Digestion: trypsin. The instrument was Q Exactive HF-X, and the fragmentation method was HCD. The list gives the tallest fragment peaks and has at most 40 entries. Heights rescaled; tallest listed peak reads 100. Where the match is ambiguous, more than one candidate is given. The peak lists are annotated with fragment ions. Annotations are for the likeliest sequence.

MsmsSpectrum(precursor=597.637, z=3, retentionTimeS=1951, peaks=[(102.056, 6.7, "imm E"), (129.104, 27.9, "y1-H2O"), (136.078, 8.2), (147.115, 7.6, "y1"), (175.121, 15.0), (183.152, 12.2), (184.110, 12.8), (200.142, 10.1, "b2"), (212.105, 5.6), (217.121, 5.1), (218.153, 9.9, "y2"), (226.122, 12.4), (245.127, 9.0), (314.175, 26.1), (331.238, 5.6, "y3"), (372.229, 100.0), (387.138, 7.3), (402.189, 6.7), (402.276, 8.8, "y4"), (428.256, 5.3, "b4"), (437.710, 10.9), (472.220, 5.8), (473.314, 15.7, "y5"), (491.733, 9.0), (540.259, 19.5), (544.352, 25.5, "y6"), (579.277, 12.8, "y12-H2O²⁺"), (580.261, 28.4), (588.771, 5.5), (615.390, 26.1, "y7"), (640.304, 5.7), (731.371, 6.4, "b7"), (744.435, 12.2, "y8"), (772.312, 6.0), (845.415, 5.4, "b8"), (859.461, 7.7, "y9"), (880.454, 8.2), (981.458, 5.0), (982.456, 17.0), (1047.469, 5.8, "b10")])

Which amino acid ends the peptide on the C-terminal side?
K (lysine).

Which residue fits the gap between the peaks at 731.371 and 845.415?
The spacing of 114.044 matches asparagine (N), whose residue mass is 114.043.

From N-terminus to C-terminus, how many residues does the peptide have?
18 residues.

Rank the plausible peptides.
AKVETSDNSDEAAAALAK, probability 99%

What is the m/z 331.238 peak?
m/z 331.238 is assigned as y3, that is, the last 3 residues (LAK), charge 1+.

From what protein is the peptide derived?
DnaD domain protein (KII88_01965, A0AB35FXR4, Leuconostoc gelidum), residues 423 to 440.